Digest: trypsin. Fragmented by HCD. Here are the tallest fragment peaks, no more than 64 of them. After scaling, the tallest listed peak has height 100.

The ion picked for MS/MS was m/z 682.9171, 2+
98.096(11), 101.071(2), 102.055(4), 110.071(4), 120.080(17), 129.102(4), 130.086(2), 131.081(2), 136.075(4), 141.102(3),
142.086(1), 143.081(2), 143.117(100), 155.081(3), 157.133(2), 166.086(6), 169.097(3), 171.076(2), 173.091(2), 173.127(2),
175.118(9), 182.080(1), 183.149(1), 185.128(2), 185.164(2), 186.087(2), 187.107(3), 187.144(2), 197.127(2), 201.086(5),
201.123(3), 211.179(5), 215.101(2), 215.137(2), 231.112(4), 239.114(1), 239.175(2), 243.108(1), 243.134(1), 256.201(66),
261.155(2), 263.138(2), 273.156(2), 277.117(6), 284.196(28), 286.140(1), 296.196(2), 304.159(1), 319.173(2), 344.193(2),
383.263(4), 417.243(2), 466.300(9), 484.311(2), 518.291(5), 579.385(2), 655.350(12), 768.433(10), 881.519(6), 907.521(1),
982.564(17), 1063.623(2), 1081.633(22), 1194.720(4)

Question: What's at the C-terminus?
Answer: The residue is arginine (R).

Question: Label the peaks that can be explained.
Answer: 175.118: y1 +R; 304.159: y2 +E; 417.243: y3 +L; 518.291: y4 +T; 655.350: y5 +H; 768.433: y6 +L; 881.519: y7 +L; 982.564: y8 +T; 1081.633: y9 +V; 1194.720: y10 +L; 284.196: b2 +[Carbamidomethyl]-IL; 383.263: b3 +V; 484.311: b4 +T; 319.173: y5-H2O^2; 1063.623: y9-H2O; 466.300: b4-H2O; 579.385: b5-H2O; 143.117: a1; 256.201: a2; 173.127: int VT-CO; 187.144: int TL-CO; 197.127: int TL-H2O; 201.123: int VT; 215.137: int TL; 239.114: int HT; 243.134: int LE; 102.055: imm. E; 110.071: imm. H

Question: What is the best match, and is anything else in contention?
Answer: [Carbamidomethyl]-ILVTLLHTLER 0.85 or anything else 0.15

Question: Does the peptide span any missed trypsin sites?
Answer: No, none.

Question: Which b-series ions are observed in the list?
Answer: b2, b3 and b4.

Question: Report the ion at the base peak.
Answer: The ion observed at m/z 143.117 is a1. It represents the first residue (I), charge 1+, minus CO.

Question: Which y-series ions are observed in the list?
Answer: y1, y2, y3, y4, y5, y6, y7, y8, y9 and y10.